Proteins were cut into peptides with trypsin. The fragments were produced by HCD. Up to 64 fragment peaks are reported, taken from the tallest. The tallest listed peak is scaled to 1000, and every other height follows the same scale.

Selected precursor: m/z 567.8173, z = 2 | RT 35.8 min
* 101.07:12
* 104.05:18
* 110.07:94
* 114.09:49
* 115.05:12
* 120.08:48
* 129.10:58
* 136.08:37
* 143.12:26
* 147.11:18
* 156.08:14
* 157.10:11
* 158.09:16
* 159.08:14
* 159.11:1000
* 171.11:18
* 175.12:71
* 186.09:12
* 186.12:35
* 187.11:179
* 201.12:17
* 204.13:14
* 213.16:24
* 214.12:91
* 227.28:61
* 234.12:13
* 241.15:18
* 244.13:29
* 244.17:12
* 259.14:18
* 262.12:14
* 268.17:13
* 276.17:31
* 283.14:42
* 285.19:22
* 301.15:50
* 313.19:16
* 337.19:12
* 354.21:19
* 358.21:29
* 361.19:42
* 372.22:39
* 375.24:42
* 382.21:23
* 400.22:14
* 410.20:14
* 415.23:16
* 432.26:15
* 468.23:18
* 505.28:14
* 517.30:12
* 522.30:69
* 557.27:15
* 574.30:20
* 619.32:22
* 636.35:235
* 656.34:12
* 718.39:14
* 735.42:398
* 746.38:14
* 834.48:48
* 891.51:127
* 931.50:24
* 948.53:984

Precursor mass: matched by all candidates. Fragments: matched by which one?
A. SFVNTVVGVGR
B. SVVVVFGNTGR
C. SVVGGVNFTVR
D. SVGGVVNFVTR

The answer is D.

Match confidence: high, 99%
Fragment matches:
- 175.12: y1
- 276.17: y2
- 375.24: y3
- 522.30: y4
- 636.35: y5
- 735.42: y6
- 834.48: y7
- 891.51: y8
- 948.53: y9
- 187.11: b2
- 244.13: b3
- 301.15: b4
- 400.22: b5
- 158.09: y1-NH3
- 259.14: y2-NH3
- 358.21: y3-NH3
- 505.28: y4-NH3
- 619.32: y5-NH3
- 718.39: y6-NH3
- 931.50: y9-NH3
- 283.14: b4-H2O
- 382.21: b5-H2O
- 159.11: a2
- 372.22: a5
- 115.05: internal GG
- 129.10: internal VG-CO
- 157.10: internal VG
- 186.12: internal VN-CO
- 201.12: internal VT
- 214.12: internal VN
- 234.12: internal NF-CO
- 262.12: internal NF
- 313.19: internal VVN
- 361.19: internal VNF
- 120.08: imm. F